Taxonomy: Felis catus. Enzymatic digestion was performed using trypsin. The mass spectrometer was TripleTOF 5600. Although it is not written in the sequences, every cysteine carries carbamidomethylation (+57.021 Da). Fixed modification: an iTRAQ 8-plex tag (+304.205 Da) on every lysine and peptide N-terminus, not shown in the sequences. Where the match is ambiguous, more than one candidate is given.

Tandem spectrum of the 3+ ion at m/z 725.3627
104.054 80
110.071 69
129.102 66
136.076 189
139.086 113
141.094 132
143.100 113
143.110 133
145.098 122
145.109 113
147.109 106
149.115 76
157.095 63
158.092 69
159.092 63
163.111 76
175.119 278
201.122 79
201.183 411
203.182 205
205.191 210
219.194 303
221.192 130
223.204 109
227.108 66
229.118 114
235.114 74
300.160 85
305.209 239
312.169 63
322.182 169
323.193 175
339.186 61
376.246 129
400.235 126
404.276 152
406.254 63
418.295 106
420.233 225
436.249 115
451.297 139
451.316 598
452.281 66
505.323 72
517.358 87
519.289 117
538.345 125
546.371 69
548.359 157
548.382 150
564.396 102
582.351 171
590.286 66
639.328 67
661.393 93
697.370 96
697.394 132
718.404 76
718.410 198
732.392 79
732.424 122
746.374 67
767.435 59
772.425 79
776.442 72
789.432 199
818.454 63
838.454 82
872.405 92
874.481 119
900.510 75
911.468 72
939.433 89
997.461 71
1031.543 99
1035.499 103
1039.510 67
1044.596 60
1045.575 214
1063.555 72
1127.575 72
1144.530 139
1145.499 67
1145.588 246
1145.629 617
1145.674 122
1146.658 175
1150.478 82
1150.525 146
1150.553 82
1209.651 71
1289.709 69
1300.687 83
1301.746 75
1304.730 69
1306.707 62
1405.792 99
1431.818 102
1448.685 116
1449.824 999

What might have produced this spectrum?
  DLQGAMDDLDVDMK | 0.99

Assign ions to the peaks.
451.316: y1; 582.351: y2; 697.394: y3; 911.468: y5; 420.233: b1; 661.393: b3; 718.404: b4; 789.432: b5; 1035.499: b7; 1150.525: b8; 772.425: b5-NH3; 505.323: a2; 104.054: imm(M); 305.209: tag ion

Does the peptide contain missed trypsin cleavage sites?
Zero.

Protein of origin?
Utrophin (UTRN, A0ABI7X2K6), residues 2699 to 2712.